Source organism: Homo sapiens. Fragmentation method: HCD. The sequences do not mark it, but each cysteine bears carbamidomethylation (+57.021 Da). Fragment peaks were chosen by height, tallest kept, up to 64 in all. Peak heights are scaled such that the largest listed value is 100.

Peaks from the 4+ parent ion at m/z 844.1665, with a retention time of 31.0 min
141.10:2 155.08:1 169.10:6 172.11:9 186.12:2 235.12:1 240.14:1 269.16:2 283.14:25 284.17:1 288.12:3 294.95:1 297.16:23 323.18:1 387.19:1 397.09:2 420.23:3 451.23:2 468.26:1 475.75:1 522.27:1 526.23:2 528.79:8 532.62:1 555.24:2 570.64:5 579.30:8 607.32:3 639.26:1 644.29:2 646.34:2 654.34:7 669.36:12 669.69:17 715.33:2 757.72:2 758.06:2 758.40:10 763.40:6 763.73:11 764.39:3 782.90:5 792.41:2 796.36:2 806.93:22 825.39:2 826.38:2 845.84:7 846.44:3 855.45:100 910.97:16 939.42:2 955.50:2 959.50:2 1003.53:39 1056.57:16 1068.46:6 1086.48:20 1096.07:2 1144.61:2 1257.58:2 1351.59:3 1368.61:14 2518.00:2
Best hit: TEGVGEAAQGGEPGQPAQPPPQPHPPPPQQQHK (prob. 90%)
PTMs: none
Molecular formula: C146H221N45O48
Monoisotopic mass: 3372.6236 Da
Mass error: +3.9 ppm
Intensity explained: 87%
Bonds covered: 13 of 32
Protein: Protein farnesyltransferase/geranylgeranyltransferase type-1 subunit alpha (FNTA, P49354)
Order not shown by the fragments: T1-G3, G5-A7, Q9-E12, G14-Q15, P16-Q18, P21-H24, P26-Q31, H32-K33
Peak assignments: 141.10 [int. PA-CO], 155.08 [int. PG], 169.10 [int. PA], 235.12 [int. PH], 283.14 [int. PGQ], 284.17 [y2], 288.12 [b3], 297.16 [int. QPA], 323.18 [int. QPP], 387.19 [b4], 420.23 [int. QPPP], 451.23 [int. PPQQ], 528.79 [y9^2], 555.24 [b6-H2O], 570.64 [y15^3], 579.30 [int. PPQQQ], 644.29 [b7], 654.34 [int. PPPQPH], 669.36 [y18^3], 669.69 [y18^3+i], 715.33 [b8], 758.40 [y13^2], 763.40 [y21^3], 763.73 [y21^3+i], 806.93 [y14^2], 825.39 [b9-H2O], 855.45 [y15^2], 910.97 [y16-NH3^2], 939.42 [b11-H2O], 959.50 [y8], 1003.53 [y18^2], 1056.57 [y9], 1068.46 [b12-H2O], 1086.48 [b12], 1096.07 [y20^2], 1144.61 [y21^2], 1351.59 [b15-NH3], 1368.61 [b15]